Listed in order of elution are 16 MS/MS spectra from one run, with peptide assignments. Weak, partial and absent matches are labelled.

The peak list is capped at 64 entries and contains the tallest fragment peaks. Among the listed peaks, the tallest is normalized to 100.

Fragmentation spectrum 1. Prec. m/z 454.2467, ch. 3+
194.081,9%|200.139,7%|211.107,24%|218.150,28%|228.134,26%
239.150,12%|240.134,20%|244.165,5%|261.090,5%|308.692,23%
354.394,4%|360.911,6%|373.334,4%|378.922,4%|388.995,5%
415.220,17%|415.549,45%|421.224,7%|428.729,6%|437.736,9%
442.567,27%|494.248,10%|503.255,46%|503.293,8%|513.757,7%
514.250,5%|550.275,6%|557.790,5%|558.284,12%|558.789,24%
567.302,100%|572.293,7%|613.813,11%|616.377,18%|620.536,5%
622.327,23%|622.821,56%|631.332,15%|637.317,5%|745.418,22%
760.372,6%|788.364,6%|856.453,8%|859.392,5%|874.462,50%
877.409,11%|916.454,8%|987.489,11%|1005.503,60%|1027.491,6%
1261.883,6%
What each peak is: 200.139 = a2, 211.107 = b2-NH3, 218.150 = y2, 228.134 = b2, 261.090 = int(ME), 308.692 = y5 2+, 421.224 = y10 3+, 428.729 = y7-H2O 2+, 437.736 = y7 2+, 494.248 = y8-H2O 2+, 503.255 = y8 2+, 503.293 = y4, 558.789 = y9-NH3 2+, 567.302 = y9 2+, 572.293 = b9 2+, 616.377 = y5, 622.327 = y10-H2O 2+, 622.821 = y10-NH3 2+, 631.332 = y10 2+, 745.418 = y6, 856.453 = y7-H2O, 874.462 = y7, 987.489 = y8-H2O, 1005.503 = y8
Plausible peptides:
- VQKMEELREAK, probability 99%
Error: +0.2 ppm
Intensity explained: 69%
From protein: NADH dehydrogenase [ubiquinone] 1 beta subcomplex subunit 7 (CTHT_0042030, G0SAE9)
Protein positions: 70-80
Species: Chaetomium thermophilum
Observed mass: 1359.718 Da

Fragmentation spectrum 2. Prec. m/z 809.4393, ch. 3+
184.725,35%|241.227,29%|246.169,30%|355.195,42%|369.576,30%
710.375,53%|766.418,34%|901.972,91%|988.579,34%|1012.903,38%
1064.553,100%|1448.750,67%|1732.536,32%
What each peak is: 355.195 = int(PEK), 766.418 = y8, 901.972 = y17 2+, 1064.553 = y20 2+, 1448.750 = y14
Plausible peptides:
- VAKPVEPEKPQEEKASAPAPAPR, probability 60%
- something unlisted, probability 40%
Observed mass: 2425.296 Da

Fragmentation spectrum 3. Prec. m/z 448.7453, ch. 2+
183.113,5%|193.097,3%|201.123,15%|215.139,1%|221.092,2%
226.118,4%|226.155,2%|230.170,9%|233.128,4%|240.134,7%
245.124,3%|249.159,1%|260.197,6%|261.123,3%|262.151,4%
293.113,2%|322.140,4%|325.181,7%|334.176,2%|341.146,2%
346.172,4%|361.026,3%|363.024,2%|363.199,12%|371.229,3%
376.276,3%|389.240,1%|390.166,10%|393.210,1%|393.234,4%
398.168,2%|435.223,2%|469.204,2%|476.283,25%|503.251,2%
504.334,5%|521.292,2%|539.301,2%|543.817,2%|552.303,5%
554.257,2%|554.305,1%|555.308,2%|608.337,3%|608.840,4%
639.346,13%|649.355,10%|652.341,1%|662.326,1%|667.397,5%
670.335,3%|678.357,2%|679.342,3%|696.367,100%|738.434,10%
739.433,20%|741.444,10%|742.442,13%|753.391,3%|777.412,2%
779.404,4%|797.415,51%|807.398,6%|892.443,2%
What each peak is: 183.113 = b2-H2O, 193.097 = int(GY-CO), 201.123 = b2, 215.139 = int(LT), 221.092 = int(GY), 240.134 = b3-H2O, 245.124 = y2-NH3, 262.151 = y2, 322.140 = int(TGY), 334.176 = int(GYL), 346.172 = y3-NH3, 363.199 = y3, 435.223 = int(TGYL), 476.283 = y4, 639.346 = y5, 678.357 = y6-H2O, 679.342 = y6-NH3, 696.367 = y6, 779.404 = y7-H2O, 797.415 = y7
Plausible peptides:
- VTGYLTSR, probability 99%
Error: -0.3 ppm
Intensity explained: 58%
From protein: NONE-like protein (CTHT_0008190, G0RZZ7)
Protein positions: 259-266
Species: Chaetomium thermophilum
Observed mass: 895.476 Da

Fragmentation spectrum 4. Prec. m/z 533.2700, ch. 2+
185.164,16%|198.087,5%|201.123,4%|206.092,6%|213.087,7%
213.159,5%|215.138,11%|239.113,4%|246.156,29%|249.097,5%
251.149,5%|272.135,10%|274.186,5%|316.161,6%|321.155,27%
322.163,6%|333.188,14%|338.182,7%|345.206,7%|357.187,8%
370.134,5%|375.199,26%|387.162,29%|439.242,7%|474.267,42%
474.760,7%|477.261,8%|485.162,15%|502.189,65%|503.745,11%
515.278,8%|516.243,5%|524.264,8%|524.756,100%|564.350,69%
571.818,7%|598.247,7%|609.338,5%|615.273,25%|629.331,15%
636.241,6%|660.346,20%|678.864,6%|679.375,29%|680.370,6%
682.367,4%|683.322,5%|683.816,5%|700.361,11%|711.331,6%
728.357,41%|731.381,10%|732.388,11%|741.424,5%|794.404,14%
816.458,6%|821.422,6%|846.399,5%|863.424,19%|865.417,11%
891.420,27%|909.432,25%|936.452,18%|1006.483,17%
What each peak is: 272.135 = b2, 321.155 = y2-NH3, 338.182 = y2, 370.134 = b3-NH3, 387.162 = b3, 485.162 = b4-NH3, 502.189 = b4, 524.264 = parent-H2O 2+, 524.756 = parent-NH3 2+, 564.350 = y4, 598.247 = b5-NH3, 615.273 = b5, 679.375 = y5, 700.361 = a6, 711.331 = b6-NH3, 728.357 = b6, 794.404 = y6, 863.424 = a7, 891.420 = b7, 909.432 = y7
Plausible peptides:
- RDDDLLYR, probability 99%
Error: +0.4 ppm
Intensity explained: 56%
From protein: Mitochondrial protein import protein mas5-like protein (CTHT_0067190, G0SGQ5)
Protein positions: 270-277
Species: Chaetomium thermophilum
Observed mass: 1064.525 Da
Likely also present: IVQHTNGDAWVEAR/3 at m/z 532.60, with 213.159 = b2, 246.156 = y2, 375.199 = y3, 474.267 = y4, 660.346 = y5, 731.381 = y6, 865.417 = b8, 936.452 = b9

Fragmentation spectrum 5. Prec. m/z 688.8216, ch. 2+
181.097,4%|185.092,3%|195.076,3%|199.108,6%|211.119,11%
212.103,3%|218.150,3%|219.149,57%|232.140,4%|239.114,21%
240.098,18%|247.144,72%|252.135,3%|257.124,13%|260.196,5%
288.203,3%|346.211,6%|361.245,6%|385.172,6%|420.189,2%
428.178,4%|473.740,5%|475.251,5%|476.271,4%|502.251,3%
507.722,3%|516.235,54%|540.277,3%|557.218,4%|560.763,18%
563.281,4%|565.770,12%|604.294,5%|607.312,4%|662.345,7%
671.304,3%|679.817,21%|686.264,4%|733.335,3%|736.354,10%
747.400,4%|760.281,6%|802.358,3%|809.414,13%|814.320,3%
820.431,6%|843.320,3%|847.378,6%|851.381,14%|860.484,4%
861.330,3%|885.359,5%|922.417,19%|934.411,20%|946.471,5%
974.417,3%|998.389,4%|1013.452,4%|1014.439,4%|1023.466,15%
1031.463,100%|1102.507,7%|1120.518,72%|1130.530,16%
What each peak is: 239.114 = b2-H2O, 240.098 = b2-NH3, 257.124 = b2, 260.196 = y2, 361.245 = y3, 385.172 = int(PTAD), 476.271 = y4, 560.763 = y10 2+, 607.312 = y5, 679.817 = parent-H2O 2+, 736.354 = y6, 851.381 = y7, 922.417 = y8, 998.389 = b9-H2O, 1023.466 = y9, 1102.507 = y10-H2O, 1120.518 = y10
Plausible peptides:
- QQPTADEMDTLK, probability 99%
Error: -0.2 ppm
Intensity explained: 34%
From protein: ER membrane protein complex subunit 4 (CTHT_0039480, G0S4A5)
Protein positions: 51-62
Species: Chaetomium thermophilum
Observed mass: 1375.629 Da
Likely also present: FVVPSNEEEQAK/2 at m/z 688.84, with 218.150 = y2, 247.144 = b2, 346.211 = b3, 475.251 = y4, 604.294 = y5, 733.335 = y6, 847.378 = y7, 934.411 = y8, 1031.463 = b9, 1130.530 = y10

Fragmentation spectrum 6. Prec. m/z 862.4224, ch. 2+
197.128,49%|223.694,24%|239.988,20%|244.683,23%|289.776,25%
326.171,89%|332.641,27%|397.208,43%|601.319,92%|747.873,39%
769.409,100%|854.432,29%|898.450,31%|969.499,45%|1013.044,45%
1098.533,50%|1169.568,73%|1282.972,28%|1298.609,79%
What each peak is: 197.128 = int(PV), 326.171 = int(PVE), 397.208 = int(APVE), 601.319 = y5, 747.873 = y14 2+, 769.409 = y7, 898.450 = y8, 969.499 = y9, 1098.533 = y10, 1169.568 = y11, 1298.609 = y12
Plausible peptides:
- SAAPVEAEAEPAPVEEK, probability 99%
Error: -0.6 ppm
Intensity explained: 76%
From protein: Oxidoreductase-like domain-containing protein (CTHT_0044890, G0S982)
Protein positions: 106-122
Species: Chaetomium thermophilum
Observed mass: 1722.830 Da

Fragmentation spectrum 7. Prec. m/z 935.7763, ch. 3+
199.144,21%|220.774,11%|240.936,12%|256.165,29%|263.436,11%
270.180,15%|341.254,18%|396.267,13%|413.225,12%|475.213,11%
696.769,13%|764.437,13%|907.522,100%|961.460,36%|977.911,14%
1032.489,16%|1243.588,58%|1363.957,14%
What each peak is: 199.144 = b2, 256.165 = b3, 270.180 = int(VGI), 961.460 = y8, 1032.489 = y9, 1243.588 = y11
Plausible peptides:
- VVGIVESDYQDQTQPNAPEDETSKR, probability 60%
- something unlisted, probability 40%
Observed mass: 2804.307 Da

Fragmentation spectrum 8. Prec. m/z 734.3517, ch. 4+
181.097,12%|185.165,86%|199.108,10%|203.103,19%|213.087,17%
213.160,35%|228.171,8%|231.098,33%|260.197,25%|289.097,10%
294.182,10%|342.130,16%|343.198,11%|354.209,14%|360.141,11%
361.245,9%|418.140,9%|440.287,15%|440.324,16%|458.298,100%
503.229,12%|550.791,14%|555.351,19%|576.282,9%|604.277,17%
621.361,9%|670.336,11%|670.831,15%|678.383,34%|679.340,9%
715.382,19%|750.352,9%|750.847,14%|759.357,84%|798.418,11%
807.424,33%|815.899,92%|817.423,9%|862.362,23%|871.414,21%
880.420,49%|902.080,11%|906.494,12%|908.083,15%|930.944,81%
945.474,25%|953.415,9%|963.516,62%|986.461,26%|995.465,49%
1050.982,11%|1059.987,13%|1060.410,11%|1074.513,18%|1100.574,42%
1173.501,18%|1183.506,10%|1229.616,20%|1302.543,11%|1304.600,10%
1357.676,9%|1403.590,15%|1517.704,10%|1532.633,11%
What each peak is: 181.097 = int(PT-H2O), 185.165 = a2, 199.108 = int(PT), 203.103 = int(TE-CO), 213.087 = int(TE-H2O), 213.160 = b2, 228.171 = int(VK), 231.098 = int(TE), 260.197 = y2, 289.097 = int(C[Carbamidomethyl]Q), 342.130 = int(TEE-H2O), 343.198 = int(KVD), 360.141 = int(TEE), 361.245 = y3, 418.140 = int(C[Carbamidomethyl]QE), 440.287 = y4-H2O, 440.324 = b4, 458.298 = y4, 503.229 = int(KVDC[Carbamidomethyl]), 550.791 = y10 2+, 555.351 = b5, 621.361 = y5, 670.336 = y12-H2O 2+, 670.831 = y12-NH3 2+, 678.383 = y6, 679.340 = y12 2+, 715.382 = b6, 750.352 = y13-H2O 2+, 750.847 = y13-NH3 2+, 759.357 = y13 2+, 798.418 = b7-H2O, 807.424 = y7, 815.899 = y14 2+, 871.414 = y15-H2O 2+, 880.420 = y15 2+, 906.494 = y8, 908.083 = y23 3+, 930.944 = y16 2+, 945.474 = b8, 963.516 = y9, 995.465 = y17 2+, 1050.982 = y18-H2O 2+, 1059.987 = y18 2+, 1074.513 = b9, 1100.574 = y10, 1229.616 = y11, 1304.600 = b11, 1357.676 = y12, 1517.704 = y13
Plausible peptides:
- LVKVDC[Carbamidomethyl]TEETELC[Carbamidomethyl]QEHGVEGYPTLK, probability 99%
Error: -0.3 ppm
Intensity explained: 86%
From protein: Protein disulfide-isomerase (CTHT_0067360, G0SGS2)
Protein positions: 74-98
Species: Chaetomium thermophilum
Observed mass: 2933.378 Da

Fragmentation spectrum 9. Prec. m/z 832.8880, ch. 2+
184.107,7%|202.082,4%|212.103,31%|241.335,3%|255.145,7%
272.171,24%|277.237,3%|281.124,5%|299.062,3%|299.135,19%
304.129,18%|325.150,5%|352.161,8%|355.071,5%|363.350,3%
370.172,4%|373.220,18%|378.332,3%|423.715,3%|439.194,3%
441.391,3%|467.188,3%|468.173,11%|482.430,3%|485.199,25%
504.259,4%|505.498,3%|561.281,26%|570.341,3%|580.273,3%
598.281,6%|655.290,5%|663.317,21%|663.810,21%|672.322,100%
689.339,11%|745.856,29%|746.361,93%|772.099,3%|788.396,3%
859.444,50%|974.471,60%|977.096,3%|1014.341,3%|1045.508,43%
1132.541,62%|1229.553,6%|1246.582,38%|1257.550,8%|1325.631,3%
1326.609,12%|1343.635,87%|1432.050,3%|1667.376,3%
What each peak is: 184.107 = int(PN-CO), 202.082 = int(NS), 212.103 = int(PN), 255.145 = y2-NH3, 272.171 = y2, 281.124 = int(PNS-H2O), 299.135 = int(PNS), 304.129 = b3-H2O, 370.172 = int(PNSA), 373.220 = y3, 485.199 = int(PNSAD), 504.259 = y4, 561.281 = y5, 598.281 = int(PNSADL), 663.317 = y13-H2O 2+, 663.810 = y13-NH3 2+, 672.322 = y13 2+, 689.339 = y6, 745.856 = y14 2+, 746.361 = y7, 859.444 = y8, 974.471 = y9, 1045.508 = y10, 1132.541 = y11, 1229.553 = y12-NH3, 1246.582 = y12, 1325.631 = y13-H2O, 1326.609 = y13-NH3, 1343.635 = y13
Plausible peptides:
- SSFPNSADLGQGMTPR, probability 99%
Error: -0.6 ppm
Intensity explained: 89%
From protein: Endoplasmic oxidoreductin-1 (CTHT_0058530, G0SCV7)
Protein positions: 224-239
Species: Chaetomium thermophilum
Observed mass: 1663.761 Da

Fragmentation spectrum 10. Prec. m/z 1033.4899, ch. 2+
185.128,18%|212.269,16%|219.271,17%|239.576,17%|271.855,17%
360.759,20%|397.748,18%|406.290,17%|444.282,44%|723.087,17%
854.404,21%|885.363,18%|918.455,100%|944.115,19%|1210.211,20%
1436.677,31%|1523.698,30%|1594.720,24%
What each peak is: 185.128 = b2, 444.282 = y4, 1436.677 = y12, 1523.698 = y13, 1594.720 = y14
Plausible peptides:
- AIASEASGVEDWEYNPSLK, probability 90%
Error: +0.6 ppm
Intensity explained: 32%
From protein: Phosphatidate cytidylyltransferase, mitochondrial (CTHT_0036640, G0S7K5)
Protein positions: 84-102
Species: Chaetomium thermophilum
Observed mass: 2064.965 Da

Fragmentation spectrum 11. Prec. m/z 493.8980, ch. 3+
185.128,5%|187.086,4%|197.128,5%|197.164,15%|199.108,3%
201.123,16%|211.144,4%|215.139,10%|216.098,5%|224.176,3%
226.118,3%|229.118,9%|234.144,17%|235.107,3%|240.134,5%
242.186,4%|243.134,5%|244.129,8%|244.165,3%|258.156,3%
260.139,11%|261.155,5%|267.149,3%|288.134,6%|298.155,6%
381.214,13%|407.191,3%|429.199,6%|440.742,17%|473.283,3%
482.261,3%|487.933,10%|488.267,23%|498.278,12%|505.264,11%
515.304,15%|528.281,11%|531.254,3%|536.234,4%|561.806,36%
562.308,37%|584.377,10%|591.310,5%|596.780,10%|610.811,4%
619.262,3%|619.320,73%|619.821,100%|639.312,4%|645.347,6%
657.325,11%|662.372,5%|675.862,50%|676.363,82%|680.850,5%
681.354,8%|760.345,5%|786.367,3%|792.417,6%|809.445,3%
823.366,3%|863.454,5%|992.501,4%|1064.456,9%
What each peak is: 234.144 = y2, 260.139 = a2, 288.134 = b2, 381.214 = y3, 528.281 = y4, 531.254 = b4, 596.780 = y9 2+, 639.312 = y5-H2O, 657.325 = y5, 786.367 = y6, 823.366 = b6, 1064.456 = y8
Plausible peptides:
- TWKDYEEFFSK, probability 90%
Error: +0.3 ppm
Intensity explained: 13%
From protein: Phospholipase (CTHT_0038480, G0S8L2)
Protein positions: 773-783
Species: Chaetomium thermophilum
Observed mass: 1478.672 Da

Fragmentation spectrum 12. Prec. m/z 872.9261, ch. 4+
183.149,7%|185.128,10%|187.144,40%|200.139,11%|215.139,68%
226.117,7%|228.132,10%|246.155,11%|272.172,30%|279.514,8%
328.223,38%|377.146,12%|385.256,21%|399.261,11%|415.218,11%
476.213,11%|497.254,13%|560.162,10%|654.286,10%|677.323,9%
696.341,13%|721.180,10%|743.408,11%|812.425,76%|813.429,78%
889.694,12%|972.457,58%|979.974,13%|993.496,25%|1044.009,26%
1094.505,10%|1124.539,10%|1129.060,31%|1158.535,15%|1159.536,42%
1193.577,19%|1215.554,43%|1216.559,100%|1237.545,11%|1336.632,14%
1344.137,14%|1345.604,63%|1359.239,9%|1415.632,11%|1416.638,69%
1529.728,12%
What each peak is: 228.132 = int(GLG), 246.155 = y2, 377.146 = int(NDF), 476.213 = b4, 497.254 = y8 2+, 677.323 = y18 3+, 696.341 = y19 3+, 979.974 = y17 2+, 993.496 = y8, 1044.009 = y19 2+, 1129.060 = y21 2+, 1193.577 = y22 2+, 1215.554 = b11-NH3, 1336.632 = y11, 1344.137 = y25 2+
Plausible peptides:
- VNDFVQVSDVEGLGAGSELHVVEDPYTEKEAR, probability 90%
Error: +0.3 ppm
Intensity explained: 23%
From protein: Clustered mitochondria protein homolog (CLU1, G0S6Y4)
Protein positions: 89-120
Species: Chaetomium thermophilum
Observed mass: 3487.675 Da
Likely also present: TLIAEGWC[Carbamidomethyl]PTNDLPR/2 at m/z 871.93, with 215.139 = b2, 272.172 = y2, 328.223 = b3, 385.256 = y3, 399.261 = b4, 812.425 = y7, 972.457 = y8, 1158.535 = y9, 1415.632 = y12

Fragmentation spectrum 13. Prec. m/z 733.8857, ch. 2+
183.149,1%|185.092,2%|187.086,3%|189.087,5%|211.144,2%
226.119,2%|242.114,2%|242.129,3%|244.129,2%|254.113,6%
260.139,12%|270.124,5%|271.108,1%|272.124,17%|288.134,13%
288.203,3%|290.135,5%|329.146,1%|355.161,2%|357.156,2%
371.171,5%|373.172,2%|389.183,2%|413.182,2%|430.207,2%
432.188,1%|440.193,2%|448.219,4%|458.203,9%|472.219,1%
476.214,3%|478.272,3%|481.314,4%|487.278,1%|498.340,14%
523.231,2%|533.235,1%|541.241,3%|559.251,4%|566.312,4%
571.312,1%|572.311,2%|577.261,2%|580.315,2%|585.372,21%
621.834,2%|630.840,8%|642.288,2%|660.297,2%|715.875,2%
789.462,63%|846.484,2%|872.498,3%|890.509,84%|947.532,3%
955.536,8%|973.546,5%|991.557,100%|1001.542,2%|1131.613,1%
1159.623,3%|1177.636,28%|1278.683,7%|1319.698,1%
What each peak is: 183.149 = int(PI-CO), 185.092 = int(SP), 189.087 = b2, 211.144 = int(PI), 260.139 = int(TW-CO), 270.124 = int(TW-H2O), 272.124 = b3-H2O, 288.134 = int(TW), 288.203 = y2, 290.135 = b3, 371.171 = int(TWT-H2O), 389.183 = int(TWT), 448.219 = a4, 458.203 = b4-H2O, 476.214 = b4, 481.314 = y4-NH3, 487.278 = y9-H2O 2+, 498.340 = y4, 559.251 = b5-H2O, 577.261 = b5, 580.315 = y10-H2O 2+, 585.372 = y5, 630.840 = y11-H2O 2+, 660.297 = b6-H2O, 789.462 = y7, 872.498 = y8-H2O, 890.509 = y8, 973.546 = y9-H2O, 991.557 = y9, 1159.623 = y10-H2O, 1177.636 = y10, 1278.683 = y11
Plausible peptides:
- TSTWTTGFSPIIR, probability 99%
Error: +0.2 ppm
Intensity explained: 85%
From protein: Isoleucine--tRNA ligase, mitochondrial (CTHT_0073700, G0SHX4)
Protein positions: 60-72
Species: Chaetomium thermophilum
Observed mass: 1465.757 Da

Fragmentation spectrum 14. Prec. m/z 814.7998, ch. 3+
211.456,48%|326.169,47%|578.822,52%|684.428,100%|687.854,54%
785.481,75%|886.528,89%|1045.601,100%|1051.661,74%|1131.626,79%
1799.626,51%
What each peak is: 326.169 = int(PDL), 684.428 = y6, 687.854 = y13-H2O 2+, 785.481 = y7, 886.528 = y8, 1131.626 = y11
Plausible peptides:
- KLPTLEVVGLNFSSATTPDLLVK, probability 60%
- something unlisted, probability 40%
Observed mass: 2441.378 Da

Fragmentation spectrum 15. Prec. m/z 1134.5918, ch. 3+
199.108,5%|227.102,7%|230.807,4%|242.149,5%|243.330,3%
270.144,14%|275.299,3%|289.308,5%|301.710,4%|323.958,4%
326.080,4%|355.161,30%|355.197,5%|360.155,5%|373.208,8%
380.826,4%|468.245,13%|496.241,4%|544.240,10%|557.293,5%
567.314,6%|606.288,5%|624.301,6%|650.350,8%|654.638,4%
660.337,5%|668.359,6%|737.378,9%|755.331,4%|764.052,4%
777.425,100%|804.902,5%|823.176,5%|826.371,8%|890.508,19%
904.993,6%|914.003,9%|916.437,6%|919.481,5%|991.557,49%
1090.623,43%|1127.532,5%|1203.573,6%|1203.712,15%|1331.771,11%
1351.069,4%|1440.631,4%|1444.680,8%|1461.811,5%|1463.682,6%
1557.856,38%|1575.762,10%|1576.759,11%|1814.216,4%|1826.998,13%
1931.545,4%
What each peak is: 199.108 = int(TP), 227.102 = int(PE), 242.149 = int(QI), 270.144 = int(PAT), 355.161 = int(PEQ), 355.197 = b4-H2O, 360.155 = int(PFD), 373.208 = b4, 468.245 = int(PEQI), 496.241 = int(PATPE), 544.240 = int(PSPFD), 557.293 = b6, 567.314 = int(PEQIV), 624.301 = int(PATPEQ), 660.337 = int(PNAYTL), 668.359 = int(PEQIVT), 777.425 = y7, 890.508 = y8, 904.993 = y17-H2O 2+, 914.003 = y17 2+, 916.437 = b9, 991.557 = y9, 1090.623 = y10, 1127.532 = b11, 1203.712 = y11, 1331.771 = y12, 1444.680 = b14-H2O, 1557.856 = y14, 1575.762 = b15, 1576.759 = b15 isotope, 1826.998 = y17
Plausible peptides:
- TALSPSPFDPNAYTLPATPEQIVTIPSSIAFR, probability 90%
Error: -0.6 ppm
Intensity explained: 79%
From protein: NADPH:adrenodoxin oxidoreductase, mitochondrial (CTHT_0034180, G0S649)
Protein positions: 295-326
Species: Chaetomium thermophilum
Observed mass: 3400.754 Da

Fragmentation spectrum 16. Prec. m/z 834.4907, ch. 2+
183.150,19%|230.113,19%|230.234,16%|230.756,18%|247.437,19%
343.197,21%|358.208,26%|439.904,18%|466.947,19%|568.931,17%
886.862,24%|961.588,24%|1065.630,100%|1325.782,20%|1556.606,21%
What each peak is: 230.113 = b2, 343.197 = b3, 358.208 = y3, 1065.630 = y10, 1325.782 = y12
Plausible peptides:
- QTIFLPLIGLVDPNK, probability 90%
Error: +0.6 ppm
Intensity explained: 49%
From protein: 26S proteasome regulatory subunit 6A (CTHT_0034780, G0S6F9)
Protein positions: 147-161
Species: Chaetomium thermophilum
Observed mass: 1666.967 Da

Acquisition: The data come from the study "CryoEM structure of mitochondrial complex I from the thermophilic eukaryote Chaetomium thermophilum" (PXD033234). The origin of the sample is Thermochaetoides thermophila. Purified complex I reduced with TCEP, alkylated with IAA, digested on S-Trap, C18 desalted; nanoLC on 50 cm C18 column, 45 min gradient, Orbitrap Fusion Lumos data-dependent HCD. Experimental condition: material: purified mitochondrial complex I. The enzyme used for digestion was trypsin. Run on Orbitrap Fusion Lumos, fragmented with HCD.